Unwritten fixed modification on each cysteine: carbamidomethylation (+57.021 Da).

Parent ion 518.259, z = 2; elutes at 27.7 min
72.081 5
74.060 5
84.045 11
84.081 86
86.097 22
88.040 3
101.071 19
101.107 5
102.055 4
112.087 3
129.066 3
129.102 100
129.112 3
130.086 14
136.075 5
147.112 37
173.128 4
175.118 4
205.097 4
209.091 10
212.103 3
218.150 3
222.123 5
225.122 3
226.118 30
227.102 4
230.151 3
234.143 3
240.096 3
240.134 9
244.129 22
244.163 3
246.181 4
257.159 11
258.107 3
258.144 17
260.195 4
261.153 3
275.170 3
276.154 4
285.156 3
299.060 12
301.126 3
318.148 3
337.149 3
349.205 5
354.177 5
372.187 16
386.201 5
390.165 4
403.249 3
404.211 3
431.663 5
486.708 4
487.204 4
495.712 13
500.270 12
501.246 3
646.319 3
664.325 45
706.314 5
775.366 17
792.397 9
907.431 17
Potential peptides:
1. DKQPYEQK | medium, 80%
Neutral mass: 1034.503 Da
Fragment ions: y_1 = 147.11 | y_2 = 275.17 | y_3 = 404.21 | y_5 = 664.33 | y_6 = 792.40 | b_2 = 244.13 | b_3 = 372.19 | y_1-H2O = 129.10 | y_1-NH3 = 130.09 | y_2-H2O = 257.16 | y_2-NH3 = 258.14 | y_3-H2O = 386.20 | y_5-H2O = 646.32 | y_6-NH3 = 775.37 | b_2-H2O = 226.12 | b_2-NH3 = 227.10 | b_3-H2O = 354.18 | a_1 = 88.04 | int PYE = 390.17 | immonium E-H2O = 84.05 | immonium K-NH3 = 84.08 | immonium Q = 101.07 | immonium K = 101.11 | immonium E = 102.06 | immonium Y = 136.08

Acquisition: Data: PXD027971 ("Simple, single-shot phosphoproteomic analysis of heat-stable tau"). The study's record names Macaca mulatta and Rattus norvegicus. Sample details: material: dorsolateral prefrontal cortex; time: 15.5 years of age; age group: young; extract: heat-stable fraction, total lysate (unenriched). The digest was prepared with trypsin. Instrument of acquisition: Q Exactive.